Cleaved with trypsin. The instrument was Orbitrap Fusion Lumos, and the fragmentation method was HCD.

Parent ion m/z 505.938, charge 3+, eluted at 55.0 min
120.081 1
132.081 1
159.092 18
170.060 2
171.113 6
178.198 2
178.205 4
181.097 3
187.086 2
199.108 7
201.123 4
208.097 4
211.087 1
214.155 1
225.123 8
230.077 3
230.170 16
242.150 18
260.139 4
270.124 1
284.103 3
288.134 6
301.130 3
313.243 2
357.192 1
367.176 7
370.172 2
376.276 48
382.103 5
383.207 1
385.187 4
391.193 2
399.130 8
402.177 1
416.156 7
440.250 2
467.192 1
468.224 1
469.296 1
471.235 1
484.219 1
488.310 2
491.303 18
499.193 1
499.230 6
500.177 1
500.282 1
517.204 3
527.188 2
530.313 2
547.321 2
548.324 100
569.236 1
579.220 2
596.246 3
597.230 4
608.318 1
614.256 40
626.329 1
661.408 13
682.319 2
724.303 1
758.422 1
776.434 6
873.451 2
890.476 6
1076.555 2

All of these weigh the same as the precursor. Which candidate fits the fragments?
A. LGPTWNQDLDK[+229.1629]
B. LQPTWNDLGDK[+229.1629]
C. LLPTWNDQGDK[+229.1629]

B fits best. Looking at matched b and y ions, we get 3 for A, 10 for B and 3 for C.

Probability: 99%
Fragment assignments: 548.324 = y3 | 376.276 = y1 | 614.256 = int PTWND | 242.150 = b2 | 491.303 = y2 | 159.092 = imm(W) | 230.170 = tag ion | 661.408 = y4 | 225.123 = b2-NH3 | 416.156 = int WND | 199.108 = int PT | 367.176 = int PTW-H2O | 890.476 = y6 | 776.434 = y5 | 499.230 = int PTWN | 288.134 = int TW | 171.113 = int LG | 385.187 = int PTW | 260.139 = int TW-CO | 517.204 = int TWND | 181.097 = int PT-H2O | 230.077 = int ND | 301.130 = int WN | 1076.555 = y7 | 530.313 = y3-H2O | 873.451 = y6-NH3 | 440.250 = b4 | 626.329 = b5 | 214.155 = a2 | 608.318 = b5-H2O | 758.422 = y5-H2O | 402.177 = int TWN | 270.124 = int TW-H2O